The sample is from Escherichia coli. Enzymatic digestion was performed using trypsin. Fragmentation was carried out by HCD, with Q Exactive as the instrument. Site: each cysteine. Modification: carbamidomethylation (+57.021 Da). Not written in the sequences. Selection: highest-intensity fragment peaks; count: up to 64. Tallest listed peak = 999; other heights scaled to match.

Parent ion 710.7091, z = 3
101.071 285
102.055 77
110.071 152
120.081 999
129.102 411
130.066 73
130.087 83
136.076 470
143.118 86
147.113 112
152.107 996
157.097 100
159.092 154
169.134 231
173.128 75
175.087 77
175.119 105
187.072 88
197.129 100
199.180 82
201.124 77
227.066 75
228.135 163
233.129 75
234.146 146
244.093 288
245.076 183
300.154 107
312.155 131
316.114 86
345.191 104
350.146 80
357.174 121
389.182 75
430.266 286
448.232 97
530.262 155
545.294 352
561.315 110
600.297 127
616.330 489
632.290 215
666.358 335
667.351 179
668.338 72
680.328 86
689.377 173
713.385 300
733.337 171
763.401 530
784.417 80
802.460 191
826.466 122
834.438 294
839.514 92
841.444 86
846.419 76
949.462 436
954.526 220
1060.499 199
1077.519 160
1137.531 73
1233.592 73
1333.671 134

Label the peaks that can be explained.
147.11 [y1 +K]; 234.15 [y2 +S]; 430.27 [y3 +K[Crotonyl]]; 545.29 [y4 +D]; 616.33 [y5 +A]; 763.40 [y6 +F]; 834.44 [y7 +A]; 949.46 [y8 +D]; 1077.52 [y9 +Q]; 600.30 [b5]; 713.39 [b6 +L]; 826.47 [b7 +I]; 954.53 [b9 +AG]; 129.10 [y1-H2O]; 130.09 [y1-NH3]; 300.15 [y5-NH3(2+)]; 1060.50 [y9-NH3]; 530.26 [y9-H2O(2+)]; 784.42 [b15-H2O(2+)]; 201.12 [a2]; 157.10 [internal GV]; 187.07 [internal DA]; 228.14 [internal VQ]; 244.09 [internal DQ]; 312.16 [internal DK[Crotonyl]]; 357.17 [internal DQL]; 101.07 [immonium Q]; 120.08 [immonium F]

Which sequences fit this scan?
LDKDQLIAGVQDAFADK[Crotonyl]SK (99%)

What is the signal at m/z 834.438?
m/z 834.438 is labelled y7, which refers to the last 7 residues (AFADKSK), charge 1+.

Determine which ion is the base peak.
m/z 120.081 = immonium F; the immonium ion of phenylalanine.

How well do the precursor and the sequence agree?
We calculate m/z 710.7074, so the error is +2.4 ppm.